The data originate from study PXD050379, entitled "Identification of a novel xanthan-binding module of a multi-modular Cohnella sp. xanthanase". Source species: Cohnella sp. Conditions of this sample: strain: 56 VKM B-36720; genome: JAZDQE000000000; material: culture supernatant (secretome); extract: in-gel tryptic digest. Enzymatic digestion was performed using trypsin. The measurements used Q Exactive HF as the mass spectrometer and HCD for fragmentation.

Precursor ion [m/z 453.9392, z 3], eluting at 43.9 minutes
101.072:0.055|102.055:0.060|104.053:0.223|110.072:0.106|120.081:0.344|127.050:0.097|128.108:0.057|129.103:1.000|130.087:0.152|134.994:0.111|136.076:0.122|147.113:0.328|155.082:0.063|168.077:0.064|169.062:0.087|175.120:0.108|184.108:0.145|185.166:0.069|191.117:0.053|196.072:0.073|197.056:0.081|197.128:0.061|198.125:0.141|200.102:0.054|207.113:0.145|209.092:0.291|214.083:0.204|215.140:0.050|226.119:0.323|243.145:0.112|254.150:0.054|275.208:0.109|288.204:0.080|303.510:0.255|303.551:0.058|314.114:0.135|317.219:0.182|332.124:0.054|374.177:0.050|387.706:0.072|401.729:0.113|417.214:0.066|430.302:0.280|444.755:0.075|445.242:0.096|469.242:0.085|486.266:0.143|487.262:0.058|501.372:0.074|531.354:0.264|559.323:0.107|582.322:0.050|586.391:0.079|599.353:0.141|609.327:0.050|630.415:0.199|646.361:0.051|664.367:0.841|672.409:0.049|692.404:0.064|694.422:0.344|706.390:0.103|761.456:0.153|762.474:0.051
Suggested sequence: KSAAQLMELIKK
How sure: almost certain, 99%
Formula: C60H110N16O17S
Calculated monoisotopic mass: 1358.7956 Da
Intensity explained: 31%
Source protein: Dihydroxy-acid dehydratase (ilvD, A0ABT6TIQ8)
Neutral mass: 1358.796 Da
Residues whose order the peaks leave open: K1-Q5
Matched peaks: 101.072 Imm-Q | 102.055 Imm-E | 104.053 Imm-M | 129.103 y1-H2O+ | 130.087 y1-NH3+ | 147.113 y1+ | 198.125 b2-H2O+ | 275.208 y2+ | 469.242 b5-NH3+ | 486.266 b5+ | 501.372 y4+ | 582.322 b6-NH3+ | 599.353 b6+ | 630.415 y5+ | 761.456 y6+